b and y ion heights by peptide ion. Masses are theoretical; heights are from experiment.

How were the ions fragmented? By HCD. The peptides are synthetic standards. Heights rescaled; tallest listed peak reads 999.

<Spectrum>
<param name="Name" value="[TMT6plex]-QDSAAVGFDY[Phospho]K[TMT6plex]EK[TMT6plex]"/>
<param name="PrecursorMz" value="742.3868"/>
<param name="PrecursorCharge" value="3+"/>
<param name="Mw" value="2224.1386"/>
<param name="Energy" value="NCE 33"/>
<mz>120.081 358.229 376.276 431.792 473.256 505.318 553.307 560.288 610.820 631.325 684.354 702.362 712.865 762.399 797.918 801.430 833.436 858.452 860.921 876.952 925.442 934.466 1005.520 1105.606 1120.547 1424.723</mz>
<intensity>30 280 290 60 569 90 999 90 100 180 130 290 440 170 160 280 90 110 50 420 160 260 40 40 270 60</intensity>
<ann>"imm F" "b1" "y1" "y3++" "b2" "y2" "y4++" "b3" "y5++" "b4" "y6++" "b5" "y7++" "y8++" "y9++" "b6" "y10++" "b7" "b11++" "y11++" "b12++" "y12++" "b8" "y4" "b9" "y7"</ann>
</Spectrum>

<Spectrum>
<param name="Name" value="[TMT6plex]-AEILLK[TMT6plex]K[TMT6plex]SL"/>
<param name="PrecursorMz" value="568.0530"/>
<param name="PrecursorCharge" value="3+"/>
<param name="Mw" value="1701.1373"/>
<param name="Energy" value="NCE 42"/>
<mz>132.102 219.134 301.207 430.250 467.328 523.871 543.334 563.884 576.392 580.413 636.955 656.418 701.476 742.513 769.502 933.650 1046.734 1159.818</mz>
<intensity>10 20 420 999 100 160 669 200 440 240 210 589 220 20 300 100 110 90</intensity>
<ann>"y1" "y2" "b1" "b2" "y4++" "y5++" "b3" "b6++" "y3" "y6++" "y7++" "b4" "y8++" "b7++" "b5" "y4" "y5" "y6"</ann>
</Spectrum>

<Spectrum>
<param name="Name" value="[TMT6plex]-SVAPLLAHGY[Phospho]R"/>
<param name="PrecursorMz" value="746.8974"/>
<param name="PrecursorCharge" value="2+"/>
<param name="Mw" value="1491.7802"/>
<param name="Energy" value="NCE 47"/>
<mz>175.119 317.202 416.271 418.149 475.170 487.308 584.361 612.229 683.266 697.445 796.350 810.529 881.566 909.434 1006.487 1077.524 1176.593</mz>
<intensity>410 999 539 50 160 679 110 110 110 340 40 130 70 40 60 20 20</intensity>
<ann>"y1" "b1" "b2" "y2" "y3" "b3" "b4" "y4" "y5" "b5" "y6" "b6" "b7" "y7" "y8" "y9" "y10"</ann>
</Spectrum>

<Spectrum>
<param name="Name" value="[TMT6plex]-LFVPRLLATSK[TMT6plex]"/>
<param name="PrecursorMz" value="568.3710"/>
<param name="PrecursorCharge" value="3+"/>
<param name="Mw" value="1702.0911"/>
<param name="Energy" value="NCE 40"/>
<mz>343.254 376.276 421.776 463.308 478.318 490.323 534.860 557.861 564.355 570.379 589.391 607.395 620.903 635.393 664.419 680.929 748.477 861.561</mz>
<intensity>460 779 529 539 60 509 100 270 739 80 999 280 30 699 70 589 320 180</intensity>
<ann>"b1" "y1" "b5++" "y2" "b6++" "b2" "b7++" "y8++" "y3" "b8++" "b3" "y9++" "b9++" "y4" "b10++" "y10++" "y5" "y6"</ann>
</Spectrum>

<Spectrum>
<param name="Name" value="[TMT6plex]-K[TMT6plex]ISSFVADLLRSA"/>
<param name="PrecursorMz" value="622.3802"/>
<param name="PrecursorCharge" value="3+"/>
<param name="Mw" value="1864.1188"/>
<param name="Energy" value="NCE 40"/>
<mz>177.087 294.218 333.188 350.760 394.276 437.792 446.272 511.326 559.356 560.860 596.379 653.892 674.383 710.434 745.420 844.489 991.557 1078.589 1165.621 1278.705</mz>
<intensity>40 150 70 110 170 240 50 300 559 250 120 999 80 120 180 110 60 70 70 50</intensity>
<ann>"y2" "b1++" "y3" "b2++" "b3++" "b4++" "y4" "b5++" "y5" "b6++" "b7++" "b8++" "y6" "b9++" "y7" "y8" "y9" "y10" "y11" "y12"</ann>
</Spectrum>

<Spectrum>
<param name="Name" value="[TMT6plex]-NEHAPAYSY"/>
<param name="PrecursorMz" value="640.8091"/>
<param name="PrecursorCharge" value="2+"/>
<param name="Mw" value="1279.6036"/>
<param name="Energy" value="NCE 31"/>
<mz>182.081 269.113 341.180 344.213 389.706 425.224 432.177 473.256 506.756 550.272 600.266 610.315 671.304 681.352 778.405 849.442 1012.505</mz>
<intensity>80 150 629 50 300 999 60 210 140 80 170 579 30 899 20 100 30</intensity>
<ann>"y1" "y2" "b4++" "b1" "b5++" "b6++" "y3" "b2" "b7++" "b8++" "y5" "b3" "y6" "b4" "b5" "b6" "b7"</ann>
</Spectrum>

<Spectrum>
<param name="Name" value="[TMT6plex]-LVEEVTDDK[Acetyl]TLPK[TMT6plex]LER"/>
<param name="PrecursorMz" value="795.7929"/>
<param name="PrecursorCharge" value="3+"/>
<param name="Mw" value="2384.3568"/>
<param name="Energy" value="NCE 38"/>
<mz>175.119 304.162 343.254 417.246 436.282 442.323 492.824 543.348 571.365 628.400 650.845 685.914 700.408 743.427 774.503 793.951 799.476 843.485 871.556 900.524 908.007 972.528 984.640 985.067 1015.551 1022.062 1085.688 1106.130 1130.578 1255.794 1300.683 1370.820 1401.731 1485.847 1514.815 1586.895</mz>
<intensity>869 100 999 130 370 519 170 150 420 999 10 460 619 60 40 70 310 70 509 90 50 80 110 10 220 90 130 90 300 60 30 50 30 30 20 50</intensity>
<ann>"y1" "y2" "b1" "y3" "y5++" "b2" "y6++" "y7++" "b3" "y8++" "b9++" "y9++" "b4" "y10++" "y4" "y11++" "b5" "y12++" "y5" "b6" "y13++" "y14++" "y6" "b13++" "b7" "y15++" "y7" "b15++" "b8" "y8" "b9" "y9" "b10" "y10" "b11" "y11"</ann>
</Spectrum>

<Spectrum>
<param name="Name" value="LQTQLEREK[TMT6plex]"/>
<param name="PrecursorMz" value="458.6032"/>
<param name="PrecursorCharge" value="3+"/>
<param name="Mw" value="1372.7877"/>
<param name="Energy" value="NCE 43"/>
<mz>242.150 331.213 376.276 395.735 452.277 505.318 516.306 566.830 630.859</mz>
<intensity>160 270 579 170 180 360 220 999 220</intensity>
<ann>"b2" "y3++" "y1" "y4++" "y5++" "y2" "y6++" "y7++" "y8++"</ann>
</Spectrum>

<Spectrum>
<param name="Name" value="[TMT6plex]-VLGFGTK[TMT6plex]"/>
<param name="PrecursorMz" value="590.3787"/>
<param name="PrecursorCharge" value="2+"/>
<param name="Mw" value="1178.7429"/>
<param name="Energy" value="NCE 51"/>
<mz>329.239 376.276 442.323 477.323 499.344 534.345 646.413 681.413 703.434 738.435 851.519</mz>
<intensity>999 340 300 130 340 200 70 60 50 110 60</intensity>
<ann>"b1" "y1" "b2" "y2" "b3" "y3" "b4" "y4" "b5" "y5" "y6"</ann>
</Spectrum>